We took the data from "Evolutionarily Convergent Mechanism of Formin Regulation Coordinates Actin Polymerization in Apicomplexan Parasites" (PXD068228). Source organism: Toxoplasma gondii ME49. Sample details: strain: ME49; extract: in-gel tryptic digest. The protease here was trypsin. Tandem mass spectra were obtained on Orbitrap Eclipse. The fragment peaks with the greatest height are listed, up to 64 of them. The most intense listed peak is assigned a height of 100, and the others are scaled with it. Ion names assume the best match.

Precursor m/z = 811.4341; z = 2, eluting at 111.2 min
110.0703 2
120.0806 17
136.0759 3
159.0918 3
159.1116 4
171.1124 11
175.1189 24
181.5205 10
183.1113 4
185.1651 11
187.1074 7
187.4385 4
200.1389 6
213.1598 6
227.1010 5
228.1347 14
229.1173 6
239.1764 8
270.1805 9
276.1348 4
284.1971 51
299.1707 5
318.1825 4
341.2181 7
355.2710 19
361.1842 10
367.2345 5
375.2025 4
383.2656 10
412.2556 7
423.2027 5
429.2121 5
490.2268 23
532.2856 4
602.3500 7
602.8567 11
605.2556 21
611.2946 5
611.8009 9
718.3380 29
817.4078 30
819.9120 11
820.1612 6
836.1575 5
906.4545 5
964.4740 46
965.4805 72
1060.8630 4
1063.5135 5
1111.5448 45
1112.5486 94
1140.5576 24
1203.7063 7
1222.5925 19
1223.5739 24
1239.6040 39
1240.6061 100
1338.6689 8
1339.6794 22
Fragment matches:
120.0806 → immonium F
171.1124 → b2
175.1189 → y1
185.1651 → internal LV-CO
200.1389 → internal VQ-CO
213.1598 → internal LV
228.1347 → internal VQ
229.1173 → internal LD
270.1805 → internal GLV
276.1348 → internal QF
284.1971 → b3
341.2181 → internal LVQ
355.2710 → a4
361.1842 → y3
375.2025 → internal VQF
383.2656 → b4
423.2027 → internal QFF
490.2268 → y4
605.2556 → y5
611.2946 → y10-H2O++
718.3380 → y6
817.4078 → y7
964.4740 → y8
1111.5448 → y9
1239.6040 → y10
1338.6689 → y11
Peptide candidates:
* LGLVQFFVLDEADR (99%)
Modified residues: none | Protein's organism: Toxoplasma gondii | Measured neutral mass: 1620.854 Da